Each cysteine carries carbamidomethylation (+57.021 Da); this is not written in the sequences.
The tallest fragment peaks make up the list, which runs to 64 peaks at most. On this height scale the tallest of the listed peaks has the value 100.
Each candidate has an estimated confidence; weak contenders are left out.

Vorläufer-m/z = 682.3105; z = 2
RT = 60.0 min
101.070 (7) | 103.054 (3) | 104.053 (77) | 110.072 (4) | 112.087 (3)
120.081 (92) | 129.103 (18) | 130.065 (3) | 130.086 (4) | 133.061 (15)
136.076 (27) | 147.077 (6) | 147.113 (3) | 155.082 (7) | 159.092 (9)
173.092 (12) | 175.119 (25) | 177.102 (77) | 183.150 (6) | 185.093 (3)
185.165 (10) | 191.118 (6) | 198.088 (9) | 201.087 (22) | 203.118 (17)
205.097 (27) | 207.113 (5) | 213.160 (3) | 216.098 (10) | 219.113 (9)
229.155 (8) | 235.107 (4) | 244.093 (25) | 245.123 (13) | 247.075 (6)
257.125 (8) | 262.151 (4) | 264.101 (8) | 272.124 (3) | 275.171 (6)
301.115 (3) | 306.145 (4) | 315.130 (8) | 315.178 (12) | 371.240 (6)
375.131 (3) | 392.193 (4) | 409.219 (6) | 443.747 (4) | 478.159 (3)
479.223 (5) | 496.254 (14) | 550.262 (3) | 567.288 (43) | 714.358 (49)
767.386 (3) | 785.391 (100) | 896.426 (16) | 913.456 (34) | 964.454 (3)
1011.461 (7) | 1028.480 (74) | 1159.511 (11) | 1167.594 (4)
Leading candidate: GFMDQAFASFSR
P(correct): 0.99
PTMs: none | Chemical formula: C61H86N16O18S | Calculated monoisotopic mass: 1362.6027 Da | Precursor mass error: +2.8 ppm | Cleavages seen: 10 of 11 | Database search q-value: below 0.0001 | Order taken from the database: G1-F2
Annotated peaks: 175.119 is y1, 262.151 is y2, 409.219 is y3, 496.254 is y4, 567.288 is y5, 714.358 is y6, 785.391 is y7, 913.456 is y8, 1028.480 is y9, 1159.511 is y10, 205.097 is b2, 245.123 is y2-NH3, 392.193 is y3-NH3, 479.223 is y4-NH3, 550.262 is y5-NH3, 767.386 is y7-H2O, 896.426 is y8-NH3, 1011.461 is y9-NH3, 177.102 is a2, 191.118 is internal-AF-CO, 207.113 is internal-SF-CO, 216.098 is internal-DQ-CO, 219.113 is internal-AF, 235.107 is internal-SF, 244.093 is internal-DQ, 247.075 is internal-MD, 306.145 is internal-FAS, 315.130 is internal-DQA, 375.131 is internal-MDQ, 101.070 is Q immonium, 104.053 is M immonium, 112.087 is R-NH3 immonium, 120.081 is F immonium

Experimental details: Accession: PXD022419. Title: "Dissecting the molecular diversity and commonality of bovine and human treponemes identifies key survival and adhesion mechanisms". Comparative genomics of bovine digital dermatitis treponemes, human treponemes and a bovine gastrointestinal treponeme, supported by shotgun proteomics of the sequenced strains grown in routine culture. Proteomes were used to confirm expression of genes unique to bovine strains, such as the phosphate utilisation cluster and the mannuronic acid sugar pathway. Experimental condition: material: cell pellet. The protease used was trypsin. For these measurements the instrument was Q Exactive.